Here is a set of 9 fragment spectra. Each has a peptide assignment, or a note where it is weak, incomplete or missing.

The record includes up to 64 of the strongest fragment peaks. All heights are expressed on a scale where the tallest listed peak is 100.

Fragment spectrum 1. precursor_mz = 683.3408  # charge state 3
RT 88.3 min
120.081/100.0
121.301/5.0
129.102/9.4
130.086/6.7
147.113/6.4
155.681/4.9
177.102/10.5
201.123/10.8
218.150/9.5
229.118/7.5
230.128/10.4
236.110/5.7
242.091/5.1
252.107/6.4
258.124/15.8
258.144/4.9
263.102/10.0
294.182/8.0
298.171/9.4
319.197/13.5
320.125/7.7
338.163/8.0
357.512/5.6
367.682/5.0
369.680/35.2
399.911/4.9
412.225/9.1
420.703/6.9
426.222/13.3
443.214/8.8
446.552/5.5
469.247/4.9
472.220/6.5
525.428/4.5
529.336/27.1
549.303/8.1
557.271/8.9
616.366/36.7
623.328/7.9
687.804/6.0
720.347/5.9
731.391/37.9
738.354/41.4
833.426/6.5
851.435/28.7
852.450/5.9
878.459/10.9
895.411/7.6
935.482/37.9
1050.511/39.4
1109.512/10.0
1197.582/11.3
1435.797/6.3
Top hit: (+57.02)-KHNSVDIFDGFDSPLTAK, 65%; else KH(+57.02)NSVDIFDGFDSPLTAK, 5%; else other, 30%
Annotation under the best match: {"y1": 147.113, "y2": 218.150, "y3": 319.197, "y5": 529.336, "y6": 616.366, "y7": 731.391, "y8": 878.459, "y9": 935.482, "y10": 1050.511, "y11": 1197.582, "b5": 623.328, "b6": 738.354, "b6++": 369.680, "b7": 851.435, "b7++": 426.222, "b9++": 557.271, "y1-H2O": 129.102, "y1-NH3": 130.086, "y2-NH3": 201.123, "b6-H2O": 720.347, "b7-H2O": 833.426, "int. DI": 229.118, "int. HN": 252.107, "int. FD": 263.102, "int. FDG": 320.125, "imm(F)": 120.081}

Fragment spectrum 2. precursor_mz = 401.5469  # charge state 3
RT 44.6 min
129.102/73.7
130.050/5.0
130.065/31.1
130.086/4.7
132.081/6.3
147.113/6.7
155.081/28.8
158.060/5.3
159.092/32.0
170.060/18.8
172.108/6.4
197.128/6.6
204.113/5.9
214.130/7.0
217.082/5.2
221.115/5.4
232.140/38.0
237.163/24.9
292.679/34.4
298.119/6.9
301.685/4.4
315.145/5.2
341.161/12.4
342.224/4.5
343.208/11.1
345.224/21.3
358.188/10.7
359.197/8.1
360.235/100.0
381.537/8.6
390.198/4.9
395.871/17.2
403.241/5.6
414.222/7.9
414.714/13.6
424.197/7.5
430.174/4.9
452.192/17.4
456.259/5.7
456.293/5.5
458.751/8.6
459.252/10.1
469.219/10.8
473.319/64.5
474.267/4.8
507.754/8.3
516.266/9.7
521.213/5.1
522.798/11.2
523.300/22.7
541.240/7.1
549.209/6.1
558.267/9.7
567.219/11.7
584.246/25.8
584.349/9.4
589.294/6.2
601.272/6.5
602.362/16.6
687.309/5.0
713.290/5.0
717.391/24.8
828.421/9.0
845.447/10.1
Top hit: (+43.01)-KWQDELGRK, 90%
Backbone bonds with an ion: 7 of 8
Order not fixed by the main ion series: G7-R8
Annotation: {"y1": 147.113, "y3": 360.235, "y4": 473.319, "y4++": 237.163, "y5": 602.362, "y5++": 301.685, "y6": 717.391, "y6++": 359.197, "y7": 845.447, "y8++": 516.266, "b1": 172.108, "b2": 358.188, "b4": 601.272, "y1-H2O": 129.102, "y1-NH3": 130.086, "y3-H2O": 342.224, "y3-NH3": 343.208, "y4-NH3": 456.293, "y5-H2O": 584.349, "y5-H2O++": 292.679, "y7-NH3": 828.421, "y7-H2O++": 414.222, "y7-NH3++": 414.714, "y8-NH3++": 507.754, "b2-NH3": 341.161, "b3-NH3": 469.219, "b4-NH3": 584.246, "b5-NH3": 713.290, "prec-NH3+++": 395.871, "int. GR": 214.130, "int. WQ": 315.145, "int. WQD": 430.174, "int. ELGR": 456.259, "imm(W)": 159.092}

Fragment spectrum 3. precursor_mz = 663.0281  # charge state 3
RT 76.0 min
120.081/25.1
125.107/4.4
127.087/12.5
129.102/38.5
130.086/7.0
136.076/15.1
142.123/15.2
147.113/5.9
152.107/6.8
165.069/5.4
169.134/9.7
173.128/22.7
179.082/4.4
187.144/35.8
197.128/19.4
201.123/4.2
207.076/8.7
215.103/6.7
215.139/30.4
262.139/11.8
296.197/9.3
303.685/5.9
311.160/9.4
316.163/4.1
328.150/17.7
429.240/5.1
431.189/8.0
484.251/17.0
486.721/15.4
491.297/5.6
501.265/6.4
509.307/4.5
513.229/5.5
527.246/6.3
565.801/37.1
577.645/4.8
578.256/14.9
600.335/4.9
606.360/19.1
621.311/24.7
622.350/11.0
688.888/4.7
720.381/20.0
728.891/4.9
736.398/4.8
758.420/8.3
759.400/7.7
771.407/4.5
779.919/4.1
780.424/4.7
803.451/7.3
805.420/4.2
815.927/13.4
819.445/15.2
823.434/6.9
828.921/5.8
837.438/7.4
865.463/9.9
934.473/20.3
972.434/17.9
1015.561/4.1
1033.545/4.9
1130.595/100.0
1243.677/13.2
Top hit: LTVDSGK(+43.01)LPVDVVHRPPD, 90%
Backbone bonds with an ion: 13 of 17
Order not fixed by the main ion series: L1-T2, G6-K7, P16-D18
Annotation: {"y3": 328.150, "y4": 484.251, "y5": 621.311, "y5++": 311.160, "y6": 720.381, "y7": 819.445, "y8": 934.473, "y9": 1033.545, "y10": 1130.595, "y10++": 565.801, "y11": 1243.677, "y11++": 622.350, "y13++": 736.398, "y14++": 779.919, "y15++": 837.438, "b2": 215.139, "b4": 429.240, "y14-NH3++": 771.407, "y15-NH3++": 828.921, "b2-H2O": 197.128, "b3-H2O": 296.197, "a2": 187.144, "int. TV-CO": 173.128, "int. TV": 201.123, "int. VD": 215.103, "int. SGK(+43.01)": 316.163, "int. DSGK(+43.01)": 431.189, "y14++ isotope": 780.424}

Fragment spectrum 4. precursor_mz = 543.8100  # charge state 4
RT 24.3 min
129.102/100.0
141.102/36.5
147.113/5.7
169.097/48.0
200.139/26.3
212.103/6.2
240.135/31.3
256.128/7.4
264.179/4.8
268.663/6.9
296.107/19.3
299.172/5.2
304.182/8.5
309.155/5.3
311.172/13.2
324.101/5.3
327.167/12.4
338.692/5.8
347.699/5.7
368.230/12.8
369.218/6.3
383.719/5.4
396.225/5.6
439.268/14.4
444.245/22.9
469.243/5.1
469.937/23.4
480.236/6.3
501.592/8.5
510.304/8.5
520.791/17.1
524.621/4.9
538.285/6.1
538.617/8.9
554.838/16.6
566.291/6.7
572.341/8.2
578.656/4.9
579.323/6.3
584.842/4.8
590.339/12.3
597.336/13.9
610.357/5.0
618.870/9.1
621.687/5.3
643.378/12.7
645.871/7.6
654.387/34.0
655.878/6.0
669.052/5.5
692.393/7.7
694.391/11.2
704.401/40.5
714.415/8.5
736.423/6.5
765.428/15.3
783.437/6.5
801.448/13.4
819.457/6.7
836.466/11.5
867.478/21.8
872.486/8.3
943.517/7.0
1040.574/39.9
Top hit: PAAAKPASAPAAKPAASAAKPAEK, 99%
Backbone bonds with an ion: 20 of 23
Order not fixed by the main ion series: P21-E23
Annotation: {"y1": 147.113, "y4": 444.245, "y5": 572.341, "y6": 643.378, "y7": 714.415, "y8": 801.448, "y9": 872.486, "y10": 943.517, "y11": 1040.574, "y11++": 520.791, "y12++": 584.842, "y14++": 655.878, "y15++": 704.401, "y15+++": 469.937, "y17++": 783.437, "y19++": 867.478, "y19+++": 578.656, "y23+++": 692.393, "b2": 169.097, "b3": 240.135, "b4": 311.172, "b5": 439.268, "b6++": 268.663, "b7++": 304.182, "b8": 694.391, "b8++": 347.699, "b9": 765.428, "y1-H2O": 129.102, "b8-H2O++": 338.692, "a2": 141.102, "int. AK": 200.139, "int. PAS": 256.128, "int. PASA": 327.167, "int. AAKP": 368.230, "int. PAASAA": 469.243}

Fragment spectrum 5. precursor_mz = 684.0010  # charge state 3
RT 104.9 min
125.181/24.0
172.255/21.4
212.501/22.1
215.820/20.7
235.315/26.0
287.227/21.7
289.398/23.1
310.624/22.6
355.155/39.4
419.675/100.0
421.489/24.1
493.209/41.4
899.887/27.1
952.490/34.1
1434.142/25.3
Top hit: (+43.01)-AGRDHEEFISALEEYIK, 25%; else other, 75%
Annotation: {"y8": 952.490, "b6++": 355.155, "b7++": 419.675, "b8++": 493.209}

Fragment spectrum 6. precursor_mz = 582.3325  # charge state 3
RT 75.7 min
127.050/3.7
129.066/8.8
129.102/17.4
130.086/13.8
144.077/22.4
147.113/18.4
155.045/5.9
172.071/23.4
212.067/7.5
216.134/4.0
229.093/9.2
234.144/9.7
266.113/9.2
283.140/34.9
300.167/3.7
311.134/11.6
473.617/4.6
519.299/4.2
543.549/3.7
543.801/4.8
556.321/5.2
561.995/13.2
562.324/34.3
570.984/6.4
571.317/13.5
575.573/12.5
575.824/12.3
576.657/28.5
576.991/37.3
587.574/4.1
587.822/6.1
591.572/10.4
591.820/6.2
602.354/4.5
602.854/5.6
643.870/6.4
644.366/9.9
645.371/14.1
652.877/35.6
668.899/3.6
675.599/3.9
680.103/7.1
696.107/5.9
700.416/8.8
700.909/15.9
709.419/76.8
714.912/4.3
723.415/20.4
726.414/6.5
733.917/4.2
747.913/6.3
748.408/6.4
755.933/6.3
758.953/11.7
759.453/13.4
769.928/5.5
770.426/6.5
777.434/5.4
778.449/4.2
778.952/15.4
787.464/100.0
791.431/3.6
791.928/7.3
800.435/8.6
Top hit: (+43.01)-QGVLTNSRVRLLMSK, 60%; else other, 40%
Annotation: {"y1": 147.113, "y2": 234.144, "y10++": 602.354, "y11++": 652.877, "y12++": 709.419, "y13++": 758.953, "y14++": 787.464, "b1": 172.071, "b2": 229.093, "y1-H2O": 129.102, "y1-NH3": 130.086, "y2-H2O": 216.134, "y11-H2O++": 643.870, "y11-NH3++": 644.366, "y12-H2O++": 700.416, "y12-NH3++": 700.909, "y14-NH3++": 778.952, "b2-NH3": 212.067, "b3-NH3": 311.134, "b13-NH3++": 747.913, "b14-NH3++": 791.431, "a1": 144.077, "a3": 300.167, "prec-NH3+++": 576.657, "prec-NH3+++ isotope": 576.991, "y10++ isotope": 602.854, "y13++ isotope": 759.453}

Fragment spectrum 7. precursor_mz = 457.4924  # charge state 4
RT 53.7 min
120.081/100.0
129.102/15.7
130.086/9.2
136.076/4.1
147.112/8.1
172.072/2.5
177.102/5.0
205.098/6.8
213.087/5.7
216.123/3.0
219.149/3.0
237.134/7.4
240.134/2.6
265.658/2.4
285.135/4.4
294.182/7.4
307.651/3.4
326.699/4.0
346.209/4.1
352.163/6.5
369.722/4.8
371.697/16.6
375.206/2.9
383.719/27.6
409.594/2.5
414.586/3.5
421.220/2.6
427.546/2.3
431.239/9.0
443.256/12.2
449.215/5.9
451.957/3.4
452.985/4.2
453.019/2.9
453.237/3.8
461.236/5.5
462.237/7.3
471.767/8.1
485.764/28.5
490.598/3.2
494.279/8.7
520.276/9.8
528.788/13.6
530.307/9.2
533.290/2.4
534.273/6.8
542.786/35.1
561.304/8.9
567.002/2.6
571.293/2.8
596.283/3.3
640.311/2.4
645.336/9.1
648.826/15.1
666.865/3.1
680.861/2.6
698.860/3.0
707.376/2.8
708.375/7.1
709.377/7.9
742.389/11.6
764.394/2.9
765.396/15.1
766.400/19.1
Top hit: RPRIENFGNPDVHFK picked at isotope +1, 99%
Backbone bonds with an ion: 9 of 14
Order not fixed by the main ion series: R1-E5, F7-G8
Annotation: {"y1": 147.112, "y2": 294.182, "y3": 431.239, "y3++": 216.123, "y4": 530.307, "y4++": 265.658, "y5": 645.336, "y6": 742.389, "y6++": 371.697, "b5++": 326.699, "b6++": 383.719, "b8++": 485.764, "b9++": 542.786, "b11++": 648.826, "y1-H2O": 129.102, "y1-NH3": 130.086, "b2-NH3": 237.134, "b6-NH3++": 375.206, "b9-NH3++": 534.273, "b11-NH3++": 640.311, "prec-NH3++++": 452.985, "int. GN": 172.072, "int. FG-CO": 177.102, "int. FG": 205.098, "int. PD": 213.087, "int. HF": 285.135, "int. DVH": 352.163, "int. PDVH": 449.215, "int. PDVHF": 596.283, "imm(F)": 120.081, "prec-NH3++++ isotope": 453.237}

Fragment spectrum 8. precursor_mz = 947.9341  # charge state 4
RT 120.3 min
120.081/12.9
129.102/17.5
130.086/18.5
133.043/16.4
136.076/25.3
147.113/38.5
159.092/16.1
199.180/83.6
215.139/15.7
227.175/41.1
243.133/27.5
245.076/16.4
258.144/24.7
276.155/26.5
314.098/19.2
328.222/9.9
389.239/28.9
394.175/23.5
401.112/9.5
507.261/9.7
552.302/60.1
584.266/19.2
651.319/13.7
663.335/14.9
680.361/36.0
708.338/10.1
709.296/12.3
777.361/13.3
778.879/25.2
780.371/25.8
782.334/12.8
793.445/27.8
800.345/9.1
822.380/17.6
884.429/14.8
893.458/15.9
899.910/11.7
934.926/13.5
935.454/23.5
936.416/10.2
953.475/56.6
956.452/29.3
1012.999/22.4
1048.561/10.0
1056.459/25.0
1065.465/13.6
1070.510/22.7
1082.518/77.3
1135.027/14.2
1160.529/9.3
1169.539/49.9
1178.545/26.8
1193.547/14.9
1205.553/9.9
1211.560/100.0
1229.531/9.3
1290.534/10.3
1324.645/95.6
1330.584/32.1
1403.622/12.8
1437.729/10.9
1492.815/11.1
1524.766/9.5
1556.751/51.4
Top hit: HNVSNVSNKDEDTLWELEYDGTSNFIC(+57.02)LLC(+57.02)SK picked at isotope +1, 60%; else HNVSNVSNKDEDTLWELEYDGTSN(+0.98)FIC(+57.02)LLC(+57.02)SK, 30%
Annotation under the best match: {"y1": 147.113, "y3": 394.175, "y4": 507.261, "y6": 780.371, "y7": 893.458, "b6": 651.319, "b14++": 777.361, "b16++": 934.926, "y1-H2O": 129.102, "y1-NH3": 130.086, "y11-H2O": 1324.645, "imm(F)": 120.081, "imm(C(cam))": 133.043, "imm(Y)": 136.076, "imm(W)": 159.092}

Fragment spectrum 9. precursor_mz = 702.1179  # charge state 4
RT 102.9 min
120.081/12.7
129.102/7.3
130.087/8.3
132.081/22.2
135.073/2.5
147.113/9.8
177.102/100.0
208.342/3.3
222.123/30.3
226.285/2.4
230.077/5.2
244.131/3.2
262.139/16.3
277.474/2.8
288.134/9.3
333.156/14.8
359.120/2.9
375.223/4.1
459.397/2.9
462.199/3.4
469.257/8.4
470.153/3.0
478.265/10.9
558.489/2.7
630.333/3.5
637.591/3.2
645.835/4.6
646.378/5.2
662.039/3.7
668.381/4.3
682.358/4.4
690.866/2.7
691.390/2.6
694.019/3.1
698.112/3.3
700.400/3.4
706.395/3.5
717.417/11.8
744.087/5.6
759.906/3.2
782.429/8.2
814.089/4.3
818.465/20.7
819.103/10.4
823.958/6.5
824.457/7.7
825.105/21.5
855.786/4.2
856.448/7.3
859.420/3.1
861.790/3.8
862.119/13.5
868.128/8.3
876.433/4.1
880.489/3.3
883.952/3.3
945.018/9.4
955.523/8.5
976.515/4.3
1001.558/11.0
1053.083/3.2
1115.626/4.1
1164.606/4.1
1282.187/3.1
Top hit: (+57.02)-FQEDNLLELHRADLVHTAASLLDK, 70%; else other, 30%
Annotation: {"y1": 147.113, "y2": 262.139, "y3": 375.223, "y6": 646.378, "y7": 717.417, "y8": 818.465, "y9": 955.523, "y9++": 478.265, "y15++": 823.958, "y16++": 880.489, "y17++": 945.018, "y18++": 1001.558, "y22+++": 825.105, "b2": 333.156, "b3": 462.199, "b14++": 876.433, "y1-H2O": 129.102, "y1-NH3": 130.087, "y2-H2O": 244.131, "y9-H2O++": 469.257, "a1": 177.102, "int. DN": 230.077, "int. EDN": 359.120, "imm(F)": 120.081, "y15++ isotope": 824.457}

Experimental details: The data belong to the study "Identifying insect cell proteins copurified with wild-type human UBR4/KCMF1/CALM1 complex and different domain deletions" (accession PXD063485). The biological material was derived from Trichoplusia ni. Recorded for this sample: strain: High Five cells; material: purified recombinant human UBR4/KCMF1/CALM1 complex with copurified insect proteins; extract: HisTrap affinity and size-exclusion purification. Proteolytic enzyme: trypsin. Instrument: Orbitrap Exploris 480; fragmentation: HCD.